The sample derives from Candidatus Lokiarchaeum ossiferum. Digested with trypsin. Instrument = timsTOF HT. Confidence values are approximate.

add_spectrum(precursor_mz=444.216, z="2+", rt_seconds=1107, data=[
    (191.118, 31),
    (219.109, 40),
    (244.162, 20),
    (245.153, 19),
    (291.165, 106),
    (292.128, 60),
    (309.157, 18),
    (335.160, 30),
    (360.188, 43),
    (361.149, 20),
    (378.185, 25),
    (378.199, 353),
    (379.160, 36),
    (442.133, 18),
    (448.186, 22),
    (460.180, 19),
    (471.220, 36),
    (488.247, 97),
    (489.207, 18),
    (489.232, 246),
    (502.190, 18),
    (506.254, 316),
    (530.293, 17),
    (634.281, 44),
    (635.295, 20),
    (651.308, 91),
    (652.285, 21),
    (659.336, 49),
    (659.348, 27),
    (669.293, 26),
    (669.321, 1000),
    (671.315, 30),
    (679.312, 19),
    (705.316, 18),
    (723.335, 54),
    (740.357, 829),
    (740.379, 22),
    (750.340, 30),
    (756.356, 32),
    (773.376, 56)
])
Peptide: FAYQSSGK (0.99)
Modified residues: none
Formula: C40H58N10O13
Monoisotopic mass: 886.4185 Da
Bonds covered: 5 of 7
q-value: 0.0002
Source protein: Dihydrolipoyl dehydrogenase (NEF87_001197, A0ABY6HN38)
Organism: Candidatus Lokiarchaeum
Neutral mass: 886.417 Da
Order taken from the database: S6-K8
Peak labels: y3 (291.165) | y4 (378.199) | y5 (506.254) | y6 (669.321) | y6^2 (335.160) | y7 (740.357) | b2 (219.109) | y4-H2O (360.188) | y5-H2O (488.247) | y5-NH3 (489.232) | y6-H2O (651.308) | y6-NH3 (652.285) | y7-NH3 (723.335) | a2 (191.118) | int YQ (292.128) | int YQS-H2O (361.149) | int YQS (379.160)